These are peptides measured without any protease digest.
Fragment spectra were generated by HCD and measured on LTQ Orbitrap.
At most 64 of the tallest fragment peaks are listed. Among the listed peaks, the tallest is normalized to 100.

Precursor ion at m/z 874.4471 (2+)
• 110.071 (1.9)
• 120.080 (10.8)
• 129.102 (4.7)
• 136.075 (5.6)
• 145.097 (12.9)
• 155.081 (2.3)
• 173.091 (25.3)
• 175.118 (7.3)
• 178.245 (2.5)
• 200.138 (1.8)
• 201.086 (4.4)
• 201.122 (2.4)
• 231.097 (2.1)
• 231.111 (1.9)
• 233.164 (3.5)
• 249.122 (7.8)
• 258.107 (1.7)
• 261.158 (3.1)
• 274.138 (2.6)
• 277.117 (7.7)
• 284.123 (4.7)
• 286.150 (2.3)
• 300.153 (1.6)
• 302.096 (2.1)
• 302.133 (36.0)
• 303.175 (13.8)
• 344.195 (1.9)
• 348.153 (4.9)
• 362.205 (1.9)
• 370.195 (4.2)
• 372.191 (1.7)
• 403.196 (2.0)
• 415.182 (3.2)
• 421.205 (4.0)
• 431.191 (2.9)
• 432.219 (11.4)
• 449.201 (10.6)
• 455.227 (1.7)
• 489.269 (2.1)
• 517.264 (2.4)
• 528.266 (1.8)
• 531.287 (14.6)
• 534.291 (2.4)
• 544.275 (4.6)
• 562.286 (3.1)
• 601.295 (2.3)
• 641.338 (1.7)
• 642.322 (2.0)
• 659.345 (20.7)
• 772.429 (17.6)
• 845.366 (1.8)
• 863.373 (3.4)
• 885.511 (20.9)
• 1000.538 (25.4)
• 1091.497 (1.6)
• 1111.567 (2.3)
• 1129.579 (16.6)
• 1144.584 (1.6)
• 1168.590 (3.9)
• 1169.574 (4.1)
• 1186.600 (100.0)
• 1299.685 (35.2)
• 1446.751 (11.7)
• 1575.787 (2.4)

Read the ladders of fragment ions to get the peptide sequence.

A neutral mass of 1746.880 Da follows from the precursor at m/z 874.4471 with charge 2+.

y ladder from the C-terminus, baseline water + proton = 19.018:
y1 175.118: +156.100 = R
y2 303.175: +128.057 = Q
y3 432.219: +129.044 = E
y4 531.287: +99.068 = V
y5 659.345: +128.058 = Q
y6 772.429: +113.084 = L/I
y7 885.511: +113.082 = L/I
y8 1000.538: +115.027 = D
y9 1129.579: +129.041 = E
y10 1186.600: +57.021 = G
y11 1299.685: +113.085 = L/I
y12 1446.751: +147.066 = F
y13 1575.787: +129.036 = E
Delta (MH+ - last y): 172.10 = a gap, perhaps A + T

b ions read from the N-terminal end; the starting point is a proton (1.007):
b2 173.091: +172.084 = a gap, perhaps A + T
b3 302.133: +129.042 = E
b4 449.201: +147.068 = F
b5 562.286: +113.085 = L/I
b? 863.373: +301.087 = a gap, perhaps D + W

Putting the steps together: [172.084 Da]EFLGEDLLQVEQR. This is not a full sequence. L stands for leucine or isoleucine, which have the same mass.

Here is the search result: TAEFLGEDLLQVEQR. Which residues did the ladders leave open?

TA weighs 172.085, for the gap of 172.084.
Its calculated mass is 1746.879 Da, and the precursor gives 1746.880.

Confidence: very high, 99%
Peak annotations: 120.080: imm F; 145.097: a(2); 155.081: b(2)-H2O; 173.091: b(2); 175.118: y(1); 201.086: int(AE); 233.164: int(FL-CO); 249.122: int(EF-CO); 258.107: int(EQ); 261.158: int(FL); 274.138: a(3); 277.117: int(EF); 284.123: b(3)-H2O; 286.150: y(2)-NH3; 300.153: int(LGE); 302.096: int(GED); 302.133: b(3); 303.175: y(2); 348.153: int(AEF); 415.182: int(LGED); 421.205: a(4); 431.191: b(4)-H2O; 432.219: y(3); 449.201: b(4); 531.287: y(4); 534.291: a(5); 544.275: b(5)-H2O; 562.286: b(5); 601.295: b(6)-H2O; 641.338: y(5)-H2O; 642.322: y(5)-NH3; 659.345: y(5); 772.429: y(6); 845.366: b(8)-H2O; 863.373: b(8); 885.511: y(7); 1000.538: y(8); 1111.567: y(9)-H2O; 1129.579: y(9); 1168.590: y(10)-H2O; 1169.574: y(10)-NH3; 1186.600: y(10); 1299.685: y(11); 1446.751: y(12); 1575.787: y(13)